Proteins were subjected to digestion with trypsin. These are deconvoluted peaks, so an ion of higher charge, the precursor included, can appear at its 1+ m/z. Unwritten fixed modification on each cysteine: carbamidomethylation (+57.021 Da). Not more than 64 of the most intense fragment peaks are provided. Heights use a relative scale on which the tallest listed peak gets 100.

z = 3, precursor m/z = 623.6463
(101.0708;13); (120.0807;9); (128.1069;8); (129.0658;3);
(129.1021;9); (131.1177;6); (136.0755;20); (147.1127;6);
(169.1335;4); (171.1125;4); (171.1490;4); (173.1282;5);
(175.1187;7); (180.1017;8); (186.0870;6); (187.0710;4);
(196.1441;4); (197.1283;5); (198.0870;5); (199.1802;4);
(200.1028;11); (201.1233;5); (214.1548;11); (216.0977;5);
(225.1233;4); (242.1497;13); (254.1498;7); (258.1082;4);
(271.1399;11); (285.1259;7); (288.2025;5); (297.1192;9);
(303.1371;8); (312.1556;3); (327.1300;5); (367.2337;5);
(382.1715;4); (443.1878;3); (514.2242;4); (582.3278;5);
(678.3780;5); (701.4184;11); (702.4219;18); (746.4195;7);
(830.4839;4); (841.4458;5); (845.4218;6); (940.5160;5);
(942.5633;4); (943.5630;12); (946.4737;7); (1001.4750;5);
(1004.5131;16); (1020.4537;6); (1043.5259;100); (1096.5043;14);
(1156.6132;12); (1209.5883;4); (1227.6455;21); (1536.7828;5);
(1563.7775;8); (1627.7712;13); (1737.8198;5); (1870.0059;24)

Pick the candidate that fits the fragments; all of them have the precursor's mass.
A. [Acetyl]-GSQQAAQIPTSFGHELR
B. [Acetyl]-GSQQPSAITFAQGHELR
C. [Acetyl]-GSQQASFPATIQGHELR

Answer A: [Acetyl]-GSQQAAQIPTSFGHELR. Matched b and y ions per candidate: 9 for A, 4 for B and 5 for C.

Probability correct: 99%
What each peak is:
175.1187,y1+
288.2025,y2+
845.4218,y7+
946.4737,y8+
1043.5259,y9+
1156.6132,y10+
187.0710,b2+
443.1878,b4+
514.2242,b5+
1536.7828,y14-H2O+
297.1192,b3-H2O+
271.1399,QAA internal
101.0708,imm(Q)
120.0807,imm(F)